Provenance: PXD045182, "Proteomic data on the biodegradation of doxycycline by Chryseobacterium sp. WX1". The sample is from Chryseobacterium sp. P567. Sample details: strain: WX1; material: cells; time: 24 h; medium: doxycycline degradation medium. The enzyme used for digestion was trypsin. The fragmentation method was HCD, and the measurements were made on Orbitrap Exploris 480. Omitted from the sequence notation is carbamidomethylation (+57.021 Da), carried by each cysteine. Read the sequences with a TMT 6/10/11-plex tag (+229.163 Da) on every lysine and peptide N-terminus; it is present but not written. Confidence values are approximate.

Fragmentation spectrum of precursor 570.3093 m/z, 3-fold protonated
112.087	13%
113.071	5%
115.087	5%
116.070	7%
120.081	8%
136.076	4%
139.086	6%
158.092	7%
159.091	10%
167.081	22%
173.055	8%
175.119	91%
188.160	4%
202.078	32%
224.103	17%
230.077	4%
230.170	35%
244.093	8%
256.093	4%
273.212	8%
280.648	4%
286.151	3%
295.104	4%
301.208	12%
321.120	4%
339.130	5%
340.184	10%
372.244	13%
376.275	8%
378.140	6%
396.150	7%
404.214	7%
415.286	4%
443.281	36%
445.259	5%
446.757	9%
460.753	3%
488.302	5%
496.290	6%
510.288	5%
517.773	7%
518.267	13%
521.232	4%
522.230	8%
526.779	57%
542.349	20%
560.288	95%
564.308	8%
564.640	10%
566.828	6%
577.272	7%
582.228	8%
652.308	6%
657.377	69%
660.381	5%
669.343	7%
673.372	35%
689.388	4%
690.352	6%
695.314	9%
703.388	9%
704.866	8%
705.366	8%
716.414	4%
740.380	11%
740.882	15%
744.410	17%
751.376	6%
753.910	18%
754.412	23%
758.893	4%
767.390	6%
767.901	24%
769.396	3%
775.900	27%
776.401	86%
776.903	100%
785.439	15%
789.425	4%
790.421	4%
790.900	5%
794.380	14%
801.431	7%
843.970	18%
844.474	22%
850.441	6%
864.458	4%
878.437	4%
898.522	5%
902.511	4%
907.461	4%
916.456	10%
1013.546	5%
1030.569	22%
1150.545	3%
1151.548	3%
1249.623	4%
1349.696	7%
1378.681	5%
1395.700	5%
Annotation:
- 175.119: y1
- 577.272: y4
- 690.352: y5
- 789.425: y6
- 902.511: y7
- 1030.569: y8
- 669.343: y11++
- 704.866: y12++
- 301.208: b1
- 372.244: b2
- 443.281: b3
- 542.349: b4
- 158.092: y1-NH3
- 286.151: y2-H2O
- 1013.546: y8-NH3
- 1150.545: y9-NH3
- 1249.623: y10-NH3
- 273.212: a1
- 415.286: a3
- 564.308: parent-H2O+++
- 564.640: parent-NH3+++
- 112.087: Imm-R-NH3
- 159.091: Imm-W
- 230.170: cleaved tag
- 705.366: y12++ iso1
- 790.421: y6 iso1
- 1151.548: y9-NH3 iso1
Leading candidate: AAAVDQLVIWSER plus a sodium ion in place of a proton (+21.982 Da), site not determined
Confidence: highly likely, 90%
Protein: Signal recognition particle receptor FtsY (ftsY, A0A1Z3W4E4); Measured neutral mass: 1707.906 Da